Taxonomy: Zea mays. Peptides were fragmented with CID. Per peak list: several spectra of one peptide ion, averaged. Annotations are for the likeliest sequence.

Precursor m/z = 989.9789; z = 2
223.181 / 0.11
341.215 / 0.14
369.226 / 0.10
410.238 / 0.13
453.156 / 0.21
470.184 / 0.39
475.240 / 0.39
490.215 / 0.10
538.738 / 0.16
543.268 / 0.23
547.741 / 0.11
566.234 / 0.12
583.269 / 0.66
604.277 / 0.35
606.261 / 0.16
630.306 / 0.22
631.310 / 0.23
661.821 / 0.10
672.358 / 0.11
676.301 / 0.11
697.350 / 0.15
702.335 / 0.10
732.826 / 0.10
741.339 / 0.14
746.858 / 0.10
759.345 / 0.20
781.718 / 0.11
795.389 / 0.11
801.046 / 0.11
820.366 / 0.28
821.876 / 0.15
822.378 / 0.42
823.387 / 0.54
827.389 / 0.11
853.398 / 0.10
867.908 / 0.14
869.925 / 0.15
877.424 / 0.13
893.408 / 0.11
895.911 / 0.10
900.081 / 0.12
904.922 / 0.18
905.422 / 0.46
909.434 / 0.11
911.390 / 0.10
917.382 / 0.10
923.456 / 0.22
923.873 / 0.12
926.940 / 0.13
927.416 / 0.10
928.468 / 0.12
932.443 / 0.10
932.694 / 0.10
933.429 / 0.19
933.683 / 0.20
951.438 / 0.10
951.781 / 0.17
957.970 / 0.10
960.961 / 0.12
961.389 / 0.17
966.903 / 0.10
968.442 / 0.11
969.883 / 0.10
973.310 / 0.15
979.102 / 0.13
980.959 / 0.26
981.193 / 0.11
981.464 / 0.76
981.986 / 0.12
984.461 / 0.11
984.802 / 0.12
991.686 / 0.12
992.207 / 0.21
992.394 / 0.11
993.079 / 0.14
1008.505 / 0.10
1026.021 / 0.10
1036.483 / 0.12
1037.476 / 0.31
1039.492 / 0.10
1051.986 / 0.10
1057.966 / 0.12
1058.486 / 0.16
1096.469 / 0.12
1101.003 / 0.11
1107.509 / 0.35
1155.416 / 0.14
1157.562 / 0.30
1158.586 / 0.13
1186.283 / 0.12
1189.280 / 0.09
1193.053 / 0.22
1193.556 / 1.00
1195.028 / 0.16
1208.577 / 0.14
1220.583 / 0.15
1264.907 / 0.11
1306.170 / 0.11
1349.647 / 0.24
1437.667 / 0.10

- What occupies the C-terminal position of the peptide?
  R, that is, arginine.

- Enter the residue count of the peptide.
  A total of 18 residues.

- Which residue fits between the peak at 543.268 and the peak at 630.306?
  The gap amounts to 87.038; the matching residue is serine (S) at residue mass 87.032.

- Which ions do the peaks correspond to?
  {"y3": 475.240, "y4": 604.277, "y6": 822.378, "y8": 1036.483, "y9": 1107.509, "y10": 1220.583, "y11": 1349.647, "y16^2+": 904.922, "y17^2+": 933.429, "b4": 341.215, "b6": 543.268, "b7": 630.306, "b8": 759.345, "b11": 1058.486, "b12": 1157.562, "y15-NH3^2+": 867.908, "y16-H2O^2+": 895.911, "b5-H2O": 410.238, "b8-H2O": 741.339, "precursor-H2O^2+": 980.959, "precursor-NH3^2+": 981.464}

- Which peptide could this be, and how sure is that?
  LGGLSN(+0.98)SEIADVFAEWNR
Confidence: 99%

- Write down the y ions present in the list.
  y3, y4, y6, y8, y9, y10, y11, y16 and y17.

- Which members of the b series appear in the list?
  b4, b6, b7, b8, b11 and b12.